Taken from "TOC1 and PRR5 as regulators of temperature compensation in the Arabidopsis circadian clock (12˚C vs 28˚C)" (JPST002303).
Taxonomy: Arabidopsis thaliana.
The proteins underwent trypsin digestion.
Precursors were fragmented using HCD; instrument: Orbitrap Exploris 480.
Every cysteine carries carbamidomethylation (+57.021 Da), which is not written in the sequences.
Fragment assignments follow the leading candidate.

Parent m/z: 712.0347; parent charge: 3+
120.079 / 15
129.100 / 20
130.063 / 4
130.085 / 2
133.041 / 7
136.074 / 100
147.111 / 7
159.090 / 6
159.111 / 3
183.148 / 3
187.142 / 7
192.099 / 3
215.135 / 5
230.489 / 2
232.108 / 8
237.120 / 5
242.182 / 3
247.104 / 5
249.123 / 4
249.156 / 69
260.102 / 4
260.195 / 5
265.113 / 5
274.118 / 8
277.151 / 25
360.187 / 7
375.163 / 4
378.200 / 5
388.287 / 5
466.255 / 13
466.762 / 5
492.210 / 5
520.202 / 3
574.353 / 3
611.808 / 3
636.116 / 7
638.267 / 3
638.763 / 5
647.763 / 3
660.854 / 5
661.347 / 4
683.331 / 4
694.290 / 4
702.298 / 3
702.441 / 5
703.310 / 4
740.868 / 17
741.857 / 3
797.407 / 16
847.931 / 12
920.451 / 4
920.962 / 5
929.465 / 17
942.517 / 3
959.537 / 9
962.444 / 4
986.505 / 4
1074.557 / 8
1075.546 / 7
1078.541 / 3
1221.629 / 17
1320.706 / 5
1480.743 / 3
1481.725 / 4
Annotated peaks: 147.11 = y1 +K | 260.20 = y2 +L | 388.29 = y3 +K | 574.35 = y5 +AD | 702.44 = y6 +K | 959.54 = y8 +QE | 1074.56 = y9 +D | 1221.63 = y10 +F | 1320.71 = y11 +V | 660.85 = y11++ | 1480.74 = y12 +C | 740.87 = y12++ | 797.41 = y13++ +L | 847.93 = y14++ +T | 929.47 = y15++ +Y | 277.15 = b2 +YL | 129.10 = y1-H2O | 130.09 = y1-NH3 | 242.18 = y2-H2O | 942.52 = y8-NH3 | 920.45 = y15-H2O++ | 920.96 = y15-NH3++ | 249.16 = a2 | 187.14 = int. TL-CO | 215.14 = int. TL | 232.11 = int. CV-CO | 237.12 = int. YT-CO | 247.10 = int. YT-H2O | 260.10 = int. CV | 265.11 = int. YT | 274.12 = int. LC | 360.19 = int. LYT-H2O | 375.16 = int. TLC | 378.20 = int. LYT | 120.08 = immonium F | 133.04 = immonium C(cam) | 136.07 = immonium Y
Sequence: YLYTLCVFDQEKADKLK (confidence 0.99)
Modifications: only the fixed ones
Measured neutral mass: 2133.082 Da